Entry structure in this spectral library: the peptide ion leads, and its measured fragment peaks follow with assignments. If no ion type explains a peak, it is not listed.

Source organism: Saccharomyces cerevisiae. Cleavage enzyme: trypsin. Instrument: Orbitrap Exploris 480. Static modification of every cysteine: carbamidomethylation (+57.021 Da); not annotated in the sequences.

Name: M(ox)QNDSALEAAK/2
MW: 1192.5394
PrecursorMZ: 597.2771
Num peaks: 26
101.071 14 immonium Q
129.102 26 y1-18
130.086 16 y1-17
147.113 39 y1
212.103 12 b2-64
218.150 25 y2
259.074 15 b2-17
276.101 32 b2
289.188 40 y3
314.169 6 int. ALE
326.145 5 b3-64
385.207 6 int. ALEA
400.216 9 y4-18
418.227 35 y4
531.315 35 y5
565.278 18 precursor-64(2+)
588.763 19 precursor-17(2+)
602.348 26 y6
663.243 7 b6
689.385 38 y7
804.411 37 y8
900.451 7 y9-18
901.433 9 y9-17
918.452 100 y9
1029.493 26 y10-17
1046.509 11 y10
Probability: 99%